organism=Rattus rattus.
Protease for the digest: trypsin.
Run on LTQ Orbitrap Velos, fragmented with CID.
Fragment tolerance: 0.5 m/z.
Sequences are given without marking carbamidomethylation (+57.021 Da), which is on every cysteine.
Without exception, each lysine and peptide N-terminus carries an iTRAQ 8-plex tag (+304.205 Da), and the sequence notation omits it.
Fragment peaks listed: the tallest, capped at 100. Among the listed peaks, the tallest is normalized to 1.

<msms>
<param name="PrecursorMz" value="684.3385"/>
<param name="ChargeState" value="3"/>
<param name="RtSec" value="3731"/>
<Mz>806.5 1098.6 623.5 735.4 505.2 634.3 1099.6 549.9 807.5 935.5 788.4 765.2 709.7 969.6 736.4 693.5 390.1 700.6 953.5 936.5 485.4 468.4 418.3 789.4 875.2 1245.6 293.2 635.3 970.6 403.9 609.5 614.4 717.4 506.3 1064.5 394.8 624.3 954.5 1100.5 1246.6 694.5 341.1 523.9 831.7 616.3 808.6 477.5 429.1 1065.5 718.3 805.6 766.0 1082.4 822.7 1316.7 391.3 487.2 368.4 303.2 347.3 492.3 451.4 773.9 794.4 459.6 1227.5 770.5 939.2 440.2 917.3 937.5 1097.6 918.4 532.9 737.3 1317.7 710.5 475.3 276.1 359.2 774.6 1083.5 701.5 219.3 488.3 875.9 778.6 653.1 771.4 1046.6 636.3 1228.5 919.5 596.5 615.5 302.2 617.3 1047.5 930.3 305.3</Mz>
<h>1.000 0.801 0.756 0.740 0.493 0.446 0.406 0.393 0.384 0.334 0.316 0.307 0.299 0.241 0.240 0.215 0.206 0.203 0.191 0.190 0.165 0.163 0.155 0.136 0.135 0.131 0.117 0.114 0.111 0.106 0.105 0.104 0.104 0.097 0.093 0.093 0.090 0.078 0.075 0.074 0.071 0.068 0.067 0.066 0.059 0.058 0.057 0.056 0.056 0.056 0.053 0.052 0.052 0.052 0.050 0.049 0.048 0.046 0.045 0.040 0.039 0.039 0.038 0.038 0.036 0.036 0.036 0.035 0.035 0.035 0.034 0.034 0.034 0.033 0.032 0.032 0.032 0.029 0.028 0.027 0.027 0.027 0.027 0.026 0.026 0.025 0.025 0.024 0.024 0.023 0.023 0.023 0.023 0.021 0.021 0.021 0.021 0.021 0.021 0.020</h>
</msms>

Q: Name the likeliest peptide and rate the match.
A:
1. LGW(+31.99)IYEFATEDSQR [strong]

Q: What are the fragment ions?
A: {"303.2": "y2", "390.1": "y3", "505.2": "y4", "634.3": "y5", "735.4": "y6", "403.9": "y7^2+", "953.5": "y8", "1082.4": "y9", "1245.6": "y10", "418.3": "b1", "475.3": "b2", "693.5": "b3", "969.6": "b5", "485.4": "b5^2+", "1098.6": "b6", "549.9": "b6^2+", "1316.7": "b8", "709.7": "b9^2+", "875.2": "b12^2+", "487.2": "y4-H2O", "616.3": "y5-H2O", "717.4": "y6-H2O", "468.4": "y8-H2O^2+", "1064.5": "y9-H2O", "700.6": "b9-H2O^2+", "765.2": "b10-H2O^2+", "614.4": "b7-H2O^2+ or y10-H2O^2+", "623.5": "b7^2+ or y10^2+", "806.5": "b4 or y7", "391.3": "y3 isotope", "506.3": "y4 isotope", "635.3": "y5 isotope", "694.5": "b3 isotope", "736.4": "y6 isotope", "954.5": "y8 isotope", "970.6": "b5 isotope", "1083.5": "y9 isotope", "1099.6": "b6 isotope", "1246.6": "y10 isotope", "1317.7": "b8 isotope"}

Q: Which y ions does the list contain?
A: y2, y3, y4, y5, y6, y7, y8, y9 and y10.

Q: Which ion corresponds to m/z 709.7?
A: It is b9^2+ at m/z 709.7: the first 9 residues (LGWIYEFAT), charge 2+.

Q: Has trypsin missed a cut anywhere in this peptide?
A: Missed sites: 0.